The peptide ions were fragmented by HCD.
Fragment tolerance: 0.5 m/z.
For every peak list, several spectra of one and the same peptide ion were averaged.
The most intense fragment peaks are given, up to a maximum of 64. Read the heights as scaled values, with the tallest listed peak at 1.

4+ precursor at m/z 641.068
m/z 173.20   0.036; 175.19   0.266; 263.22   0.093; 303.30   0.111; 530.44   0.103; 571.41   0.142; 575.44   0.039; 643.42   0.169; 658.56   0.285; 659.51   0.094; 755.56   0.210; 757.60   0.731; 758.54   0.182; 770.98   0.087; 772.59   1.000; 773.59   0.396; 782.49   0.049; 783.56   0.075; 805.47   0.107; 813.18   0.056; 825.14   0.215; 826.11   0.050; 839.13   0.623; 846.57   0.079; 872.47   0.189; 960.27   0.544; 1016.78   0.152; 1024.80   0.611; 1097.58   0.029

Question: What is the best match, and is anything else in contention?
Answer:
- NHYVEGGDAGNRENYINELIKR (0.99)

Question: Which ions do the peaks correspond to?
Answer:
175.19  y1
303.30  y2
658.56  y5
772.59  y6
960.27  y17 2+
1024.80  y18 2+
770.98  y20 3+
643.42  b5
872.47  b8
757.60  b14 2+
839.13  b15 2+
755.56  y6-NH3
1097.58  b11-NH3
659.51  y5 isotope
773.59  y6 isotope

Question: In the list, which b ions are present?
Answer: b5, b8, b14 and b15.

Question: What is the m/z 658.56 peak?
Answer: The ion observed at m/z 658.56 is y5. It represents the last 5 residues (ELIKR), charge 1+.